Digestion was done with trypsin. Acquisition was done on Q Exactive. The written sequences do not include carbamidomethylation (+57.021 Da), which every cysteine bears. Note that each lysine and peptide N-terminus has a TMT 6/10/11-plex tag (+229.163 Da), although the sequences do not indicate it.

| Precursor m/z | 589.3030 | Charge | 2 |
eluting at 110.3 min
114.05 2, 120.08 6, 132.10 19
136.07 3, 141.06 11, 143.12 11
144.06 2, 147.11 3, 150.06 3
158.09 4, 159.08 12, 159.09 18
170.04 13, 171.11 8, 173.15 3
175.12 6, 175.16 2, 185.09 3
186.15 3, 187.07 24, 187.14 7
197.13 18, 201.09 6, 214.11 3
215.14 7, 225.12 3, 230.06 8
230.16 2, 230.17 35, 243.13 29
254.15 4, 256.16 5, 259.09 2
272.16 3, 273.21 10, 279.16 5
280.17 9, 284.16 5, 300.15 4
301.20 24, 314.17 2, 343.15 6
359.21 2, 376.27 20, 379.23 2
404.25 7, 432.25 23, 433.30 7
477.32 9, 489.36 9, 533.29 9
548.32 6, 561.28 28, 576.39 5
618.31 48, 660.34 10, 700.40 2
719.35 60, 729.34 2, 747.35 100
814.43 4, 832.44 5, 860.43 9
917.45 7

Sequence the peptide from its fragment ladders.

The precursor at m/z 589.3030, charge 2+, has a neutral mass of 1176.591 Da.

b ions, from the N-terminus, starting at a proton (1.007):
b1 301.20: +300.19 = A with the terminal +229.16
b2 432.25: +131.05 = M
b3 561.28: +129.03 = E
b4 618.31: +57.03 = G
b5 747.35: +129.04 = E
b6 860.43: +113.08 = L/I
b7 917.45: +57.02 = G
What is left from the last b ion to MH+ less water: 242.14 = a gap that fits E + L/I (order open)

Partial sequence: AMEGELG[gap 242.14]. Each L may be isoleucine.

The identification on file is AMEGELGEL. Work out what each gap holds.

242.14 = EL (calculated 242.127)
The peptide's calculated mass is 1176.590 Da.

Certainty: 0.99
Assignments: y(1) 132.10; internal LG-CO 143.12; internal EG-CO 159.08; internal LG 171.11; internal EG 187.07; whole tag 230.17; y(2)-H2O 243.13; a(1) 273.21; y(3)-H2O 300.15; b(1) 301.20; a(2) 404.25; b(2) 432.25; a(3) 533.29; b(3) 561.28; b(4) 618.31; a(5) 719.35; b(5)-H2O 729.34; b(5) 747.35; a(6) 832.44; b(6) 860.43; b(7) 917.45